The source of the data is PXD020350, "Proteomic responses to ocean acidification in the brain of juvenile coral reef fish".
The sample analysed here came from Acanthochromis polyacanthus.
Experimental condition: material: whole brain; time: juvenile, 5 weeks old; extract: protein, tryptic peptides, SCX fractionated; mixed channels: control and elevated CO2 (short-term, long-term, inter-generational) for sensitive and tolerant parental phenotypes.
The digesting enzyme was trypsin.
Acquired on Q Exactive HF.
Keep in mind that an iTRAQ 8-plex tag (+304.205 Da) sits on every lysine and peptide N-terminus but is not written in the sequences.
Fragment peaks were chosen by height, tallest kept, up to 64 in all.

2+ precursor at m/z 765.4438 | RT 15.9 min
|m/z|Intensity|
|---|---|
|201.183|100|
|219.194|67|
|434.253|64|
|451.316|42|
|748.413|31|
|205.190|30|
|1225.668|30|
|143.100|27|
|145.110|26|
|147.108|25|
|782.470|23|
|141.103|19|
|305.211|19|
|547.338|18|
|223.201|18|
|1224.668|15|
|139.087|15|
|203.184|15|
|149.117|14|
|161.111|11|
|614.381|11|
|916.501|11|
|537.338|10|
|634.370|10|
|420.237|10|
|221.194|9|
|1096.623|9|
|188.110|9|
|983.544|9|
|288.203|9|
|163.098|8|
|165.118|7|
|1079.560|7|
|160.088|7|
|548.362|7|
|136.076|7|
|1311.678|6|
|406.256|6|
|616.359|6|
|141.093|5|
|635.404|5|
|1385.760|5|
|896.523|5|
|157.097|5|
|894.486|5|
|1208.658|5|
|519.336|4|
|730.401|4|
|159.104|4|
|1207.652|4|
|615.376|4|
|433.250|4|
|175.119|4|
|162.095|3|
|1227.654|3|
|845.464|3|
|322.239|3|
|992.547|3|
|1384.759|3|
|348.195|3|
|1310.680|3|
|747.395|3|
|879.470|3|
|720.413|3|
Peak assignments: {"y1": 451.316, "y2": 614.381, "y4": 782.470, "y6": 983.544, "y7": 1096.623, "b1": 434.253, "b2": 547.338, "b3": 634.370, "b4": 748.413, "b5": 845.464, "b6": 916.501, "b7": 1079.560, "b3-H2O": 616.359, "b4-H2O": 730.401, "a1": 406.256, "a4": 720.413, "Y immonium": 136.076, "intact tag": 305.211}
Candidate sequences:
1) EISNPAYK (prob. 99%)
Modifications: only the fixed ones
Formula: C55[13C]14H112N16[15N]2O20
Mass error: +1.3 ppm
Backbone bonds with an ion: 7 of 7
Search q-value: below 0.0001
Species: Acanthochromis polyacanthus
Precursor neutral mass: 1528.873 Da